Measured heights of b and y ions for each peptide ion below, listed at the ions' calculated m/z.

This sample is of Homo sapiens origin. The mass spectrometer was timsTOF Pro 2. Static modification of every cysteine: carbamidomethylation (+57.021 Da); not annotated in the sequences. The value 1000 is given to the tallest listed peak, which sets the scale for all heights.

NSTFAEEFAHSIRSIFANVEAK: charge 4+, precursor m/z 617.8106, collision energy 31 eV
```
  pico 667.875 intens. 729 <y12^2+>
  pico 736.404 intens. 846 <y13^2+>
  pico 771.923 intens. 624 <y14^2+>
  pico 778.409 intens. 210 <y7>
  pico 845.457 intens. 1000 <y15^2+>
  pico 974.500 intens. 691 <y17^2+>
  pico 1010.018 intens. 481 <y18^2+>
```

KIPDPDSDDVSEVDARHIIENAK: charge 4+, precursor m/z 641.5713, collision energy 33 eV
```
  pico 231.121 intens. 212 <y4^2+>
  pico 242.186 intens. 622 <b2>
  pico 454.266 intens. 163 <b4>
  pico 492.219 intens. 412 <b9^2+>
  pico 526.304 intens. 391 <y9^2+>
  pico 541.754 intens. 305 <b10^2+>
  pico 551.319 intens. 102 <b5>
  pico 574.320 intens. 212 <y5>
  pico 583.817 intens. 461 <y10^2+>
  pico 633.352 intens. 298 <y11^2+>
  pico 666.346 intens. 274 <b6>
  pico 687.404 intens. 406 <y6>
  pico 697.873 intens. 397 <y12^2+>
  pico 741.389 intens. 1000 <y13^2+>
  pico 753.378 intens. 237 <b7>
  pico 790.923 intens. 246 <y14^2+>
  pico 824.462 intens. 255 <y7>
  pico 848.437 intens. 246 <y15^2+>
  pico 868.405 intens. 175 <b8>
  pico 905.950 intens. 295 <y16^2+>
  pico 949.466 intens. 305 <y17^2+>
  pico 983.432 intens. 461 <b9>
  pico 1006.980 intens. 286 <y18^2+>
  pico 1055.506 intens. 274 <y19^2+>
  pico 1082.500 intens. 123 <b10>
  pico 1113.019 intens. 209 <y20^2+>
  pico 1298.575 intens. 141 <b12>
  pico 1397.643 intens. 212 <b13>
```

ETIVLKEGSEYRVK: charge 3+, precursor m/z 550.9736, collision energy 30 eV
```
  pico 231.098 intens. 238 <b2>
  pico 246.181 intens. 199 <y2>
  pico 283.176 intens. 179 <y4^2+>
  pico 402.282 intens. 135 <y3>
  pico 419.725 intens. 242 <y7^2+>
  pico 443.250 intens. 103 <b4>
  pico 484.246 intens. 318 <y8^2+>
  pico 548.293 intens. 934 <y9^2+>
  pico 556.334 intens. 189 <b5>
  pico 565.346 intens. 433 <y4>
  pico 604.835 intens. 1000 <y10^2+>
  pico 654.370 intens. 877 <y11^2+>
  pico 684.429 intens. 140 <b6>
  pico 694.388 intens. 343 <y5>
  pico 703.370 intens. 218 <b12^2+>
  pico 710.912 intens. 520 <y12^2+>
  pico 752.904 intens. 150 <b13^2+>
  pico 761.435 intens. 294 <y13^2+>
  pico 781.420 intens. 302 <y6>
  pico 813.472 intens. 197 <b7>
  pico 838.442 intens. 497 <y7>
  pico 957.525 intens. 140 <b9>
  pico 967.484 intens. 534 <y8>
  pico 1095.579 intens. 205 <y9>
  pico 1208.663 intens. 105 <y10>
  pico 1307.732 intens. 43 <y11>
```

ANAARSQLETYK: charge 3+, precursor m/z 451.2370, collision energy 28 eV
```
  pico 206.116 intens. 731 <y3^2+>
  pico 310.176 intens. 574 <y2>
  pico 411.224 intens. 642 <y3>
  pico 540.266 intens. 400 <y4>
  pico 548.293 intens. 1000 <y9^2+>
  pico 571.295 intens. 300 <b6>
  pico 583.812 intens. 742 <y10^2+>
  pico 603.299 intens. 532 <b11^2+>
  pico 640.833 intens. 511 <y11^2+>
  pico 653.350 intens. 469 <y5>
  pico 781.409 intens. 426 <y6>
  pico 812.437 intens. 558 <b8>
  pico 868.441 intens. 253 <y7>
  pico 941.480 intens. 389 <b9>
```

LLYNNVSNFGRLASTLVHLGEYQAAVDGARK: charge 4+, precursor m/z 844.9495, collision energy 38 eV
```
  pico 227.175 intens. 170 <b2>
  pico 390.239 intens. 607 <b3>
  pico 431.272 intens. 1000 <y4>
  pico 458.254 intens. 365 <y9^2+>
  pico 504.282 intens. 222 <b4>
  pico 539.786 intens. 472 <y10^2+>
  pico 546.299 intens. 556 <y5>
  pico 604.307 intens. 309 <y11^2+>
  pico 618.325 intens. 292 <b5>
  pico 632.818 intens. 896 <y12^2+>
  pico 639.833 intens. 347 <b11^2+>
  pico 645.368 intens. 87 <y6>
  pico 689.360 intens. 194 <y13^2+>
  pico 696.375 intens. 233 <b12^2+>
  pico 716.405 intens. 607 <y7>
  pico 717.393 intens. 378 <b6>
  pico 731.894 intens. 378 <b13^2+>
  pico 757.889 intens. 212 <y14^2+>
  pico 775.410 intens. 233 <b14^2+>
  pico 787.442 intens. 396 <y8>
  pico 804.425 intens. 240 <b7>
  pico 807.423 intens. 309 <y15^2+>
  pico 825.934 intens. 378 <b15^2+>
  pico 863.965 intens. 344 <y16^2+>
  pico 882.476 intens. 410 <b16^2+>
  pico 914.489 intens. 455 <y17^2+>
  pico 915.501 intens. 274 <y9>
  pico 918.468 intens. 372 <b8>
  pico 932.010 intens. 274 <b17^2+>
  pico 958.005 intens. 281 <y18^2+>
  pico 993.524 intens. 719 <y19^2+>
  pico 1000.539 intens. 128 <b18^2+>
  pico 1050.066 intens. 250 <y20^2+>
  pico 1057.081 intens. 295 <b19^2+>
  pico 1078.564 intens. 177 <y10>
  pico 1207.607 intens. 250 <y11>
  pico 1231.645 intens. 396 <b22^2+>
  pico 1264.628 intens. 490 <y12>
  pico 1295.674 intens. 222 <b23^2+>
  pico 1331.193 intens. 312 <b24^2+>
  pico 1366.711 intens. 285 <b25^2+>
  pico 1377.712 intens. 250 <y13>
```

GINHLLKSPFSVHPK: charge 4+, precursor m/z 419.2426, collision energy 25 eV
```
  pico 244.166 intens. 565 <y2>
  pico 381.224 intens. 495 <y3>
  pico 535.299 intens. 616 <b5>
  pico 554.319 intens. 347 <b10^2+>
  pico 567.325 intens. 671 <y5>
  pico 570.332 intens. 440 <y10^2+>
  pico 648.383 intens. 370 <b6>
  pico 714.393 intens. 51 <y6>
  pico 752.425 intens. 417 <y13^2+>
  pico 776.478 intens. 259 <b7>
  pico 811.446 intens. 1000 <y7>
  pico 863.510 intens. 352 <b8>
  pico 898.478 intens. 306 <y8>
```

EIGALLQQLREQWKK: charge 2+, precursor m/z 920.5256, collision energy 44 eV
```
  pico 371.193 intens. 82 <b4>
  pico 484.277 intens. 636 <b5>
  pico 589.346 intens. 1000 <y4>
  pico 725.419 intens. 773 <b7>
  pico 1565.844 intens. 427 <b13>
```

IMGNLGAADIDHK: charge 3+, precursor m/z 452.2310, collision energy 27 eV
```
  pico 245.132 intens. 380 <b2>
  pico 284.172 intens. 430 <y2>
  pico 399.199 intens. 690 <y3>
  pico 416.196 intens. 445 <b4>
  pico 512.283 intens. 470 <y4>
  pico 586.302 intens. 670 <b6>
  pico 621.301 intens. 605 <y12^2+>
  pico 627.310 intens. 330 <y5>
  pico 698.347 intens. 540 <y6>
  pico 769.384 intens. 355 <y7>
  pico 826.405 intens. 1000 <y8>
  pico 939.489 intens. 445 <y9>
  pico 1110.554 intens. 200 <y11>
```

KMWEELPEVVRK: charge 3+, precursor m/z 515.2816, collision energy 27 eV
```
  pico 364.227 intens. 510 <y6^2+>
  pico 402.282 intens. 885 <y3>
  pico 501.351 intens. 427 <y4>
  pico 571.781 intens. 542 <b9^2+>
  pico 575.265 intens. 422 <b4>
  pico 630.393 intens. 557 <y5>
  pico 699.366 intens. 667 <b11^2+>
  pico 704.307 intens. 286 <b5>
  pico 708.371 intens. 547 <y11^2+>
  pico 727.446 intens. 1000 <y6>
  pico 817.391 intens. 328 <b6>
  pico 1098.615 intens. 214 <y9>
```

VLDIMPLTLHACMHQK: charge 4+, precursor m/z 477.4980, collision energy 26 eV
```
  pico 328.187 intens. 519 <b3>
  pico 412.230 intens. 665 <y3>
  pico 668.337 intens. 1000 <y11^2+>
  pico 669.364 intens. 119 <b6>
  pico 703.301 intens. 351 <y5>
  pico 733.857 intens. 487 <y12^2+>
```

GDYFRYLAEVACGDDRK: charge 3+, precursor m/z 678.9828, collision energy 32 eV
```
  pico 267.138 intens. 23 <y4^2+>
  pico 295.648 intens. 80 <y5^2+>
  pico 303.214 intens. 116 <y2>
  pico 336.119 intens. 27 <b3>
  pico 375.664 intens. 222 <y6^2+>
  pico 401.680 intens. 30 <b6^2+>
  pico 411.182 intens. 271 <y7^2+>
  pico 418.241 intens. 153 <y3>
  pico 458.222 intens. 137 <b7^2+>
  pico 460.716 intens. 270 <y8^2+>
  pico 483.187 intens. 24 <b4>
  pico 493.740 intens. 91 <b8^2+>
  pico 525.238 intens. 73 <y9^2+>
  pico 533.268 intens. 70 <y4>
  pico 558.261 intens. 279 <b9^2+>
  pico 560.756 intens. 104 <y10^2+>
  pico 590.289 intens. 515 <y5>
  pico 607.796 intens. 132 <b10^2+>
  pico 617.298 intens. 26 <y11^2+>
  pico 639.289 intens. 74 <b5>
  pico 643.314 intens. 38 <b11^2+>
  pico 698.830 intens. 47 <y12^2+>
  pico 723.330 intens. 32 <b12^2+>
  pico 750.320 intens. 812 <y6>
  pico 751.840 intens. 15 <b13^2+>
  pico 776.880 intens. 45 <y13^2+>
  pico 802.352 intens. 112 <b6>
  pico 809.354 intens. 16 <b14^2+>
  pico 821.357 intens. 1000 <y7>
  pico 850.415 intens. 70 <y14^2+>
  pico 866.867 intens. 43 <b15^2+>
  pico 915.436 intens. 270 <b7>
  pico 920.425 intens. 186 <y8>
  pico 931.946 intens. 89 <y15^2+>
  pico 944.918 intens. 39 <b16^2+>
  pico 986.473 intens. 330 <b8>
  pico 989.460 intens. 24 <y16^2+>
  pico 1049.468 intens. 73 <y9>
  pico 1115.516 intens. 643 <b9>
  pico 1120.505 intens. 37 <y10>
  pico 1214.584 intens. 140 <b10>
  pico 1233.589 intens. 6 <y11>
  pico 1285.621 intens. 77 <b11>
  pico 1396.653 intens. 22 <y12>
  pico 1445.652 intens. 13 <b12>
  pico 1617.700 intens. 9 <b14>
```

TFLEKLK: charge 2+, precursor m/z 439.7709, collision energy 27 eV
```
  pico 249.123 intens. 178 <b2>
  pico 260.197 intens. 110 <y2>
  pico 362.207 intens. 192 <b3>
  pico 388.292 intens. 118 <y3>
  pico 517.334 intens. 353 <y4>
  pico 630.419 intens. 1000 <y5>
  pico 732.429 intens. 123 <b6>
  pico 777.487 intens. 278 <y6>
```